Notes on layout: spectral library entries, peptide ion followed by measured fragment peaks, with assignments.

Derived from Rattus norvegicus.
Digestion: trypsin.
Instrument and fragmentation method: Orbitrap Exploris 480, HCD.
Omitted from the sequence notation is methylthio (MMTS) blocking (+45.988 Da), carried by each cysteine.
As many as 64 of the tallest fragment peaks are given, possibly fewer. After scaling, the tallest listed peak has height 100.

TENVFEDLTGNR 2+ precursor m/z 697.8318
120.081 34 = immonium F
127.086 4
175.090 7
175.119 19 = y1
186.123 17
191.118 50
199.181 27
203.104 24 = a2
214.118 8
219.113 56
227.175 19
231.097 35 = b2
240.098 6
258.109 5
272.171 22
290.150 51
304.163 9
342.130 7
345.140 45 = b3
346.185 8 = y3
385.254 12
403.228 16
416.214 13 = a4
444.209 14 = b4
447.234 10 = y4
454.168 5
455.213 6
456.217 8
498.339 14
511.787 10
516.315 20
543.793 6
546.255 4
560.314 14 = y5
569.307 7
579.314 5
597.411 6
629.395 17
654.425 19
675.342 19 = y6
679.358 5
757.465 10
783.470 20
804.383 38 = y7
871.500 25
872.499 26
912.514 28
951.452 100 = y8
956.516 4
972.548 39
973.550 47
974.541 16
1023.547 5
1040.575 26
1050.518 18 = y9
1103.588 12
1104.588 33
1151.615 5
1164.566 29 = y10
1169.615 37
1174.626 16
1175.625 41
1282.725 7
1304.596 5
Confidence: 99%

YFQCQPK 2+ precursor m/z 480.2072
110.071 29
120.081 37 = immonium F
129.102 14 = y1-H2O
130.065 12
130.086 6 = y1-NH3
136.076 100 = immonium Y
141.102 7
143.118 8
147.113 12 = y1
157.133 5
169.097 6
169.134 10
173.128 4
175.119 6
185.129 4
195.088 6
197.128 4
199.180 4
200.139 3
226.118 3 = int QP
226.155 6 = y2-H2O
233.132 4
239.114 4
240.136 4
244.166 27 = y2
248.161 5
261.126 5
268.166 4
269.107 4
276.131 6
278.064 4 = int QC
283.144 45 = a2
311.139 5 = b2
354.216 5 = y3-H2O
355.201 5 = y3-NH3
367.210 5
384.134 5
385.219 5
388.111 4
406.122 5 = int QCQ
413.214 5
434.167 7
463.244 4
516.263 6
521.221 15 = y4
551.277 7
554.293 5
569.306 4
613.280 5
620.270 4
631.282 25
632.253 20 = y5-NH3
640.345 5
649.280 33 = y5
677.287 5
695.301 6
696.319 3
734.338 4
744.375 5
762.428 4
788.409 8
796.348 24 = y6
801.399 7
881.483 4
Confidence: 90%

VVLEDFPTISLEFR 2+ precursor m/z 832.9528
120.081 5 = immonium F
129.102 7
171.149 28 = a2
173.128 7 = int IS-CO
175.119 2 = y1
185.164 3 = int VL-CO
199.144 41 = b2
201.123 3 = int IS
213.160 3 = int VL
215.139 5 = int TI
235.109 2
243.134 12 = int LE
245.076 2 = int ED
312.228 10 = b3
322.187 6 = y2
342.202 3 = int VLE
358.161 21 = int LED
362.170 3
392.145 3 = int EDF
413.277 2 = a4
441.273 4 = b4
451.230 3 = y3
457.229 3 = int VLED
461.242 2
473.203 2
477.234 5 = int SLEF
481.769 6 = y8²⁺
491.212 3
505.229 3 = int LEDF
523.255 2
538.288 2 = b5-H2O
549.215 2
555.304 3 = y9²⁺
556.300 7 = b5
564.318 3 = y4
576.303 4
590.284 3
604.298 6 = y10-NH3²⁺
651.347 16 = y5
658.350 2
662.296 2
675.372 3 = a6
703.366 4 = b6
707.344 2
764.434 3 = y6
814.896 3
815.382 3
836.380 2
865.478 8 = y7
871.433 2
893.420 2
944.522 2 = y8-H2O
945.508 2 = y8-NH3
949.470 3
962.531 100 = y8
1014.499 4
1021.487 4
1078.506 3
1109.599 26 = y9
1191.595 2
1224.626 32 = y10
1335.646 3
1353.669 27 = y11
1466.754 24 = y12
Confidence: 99%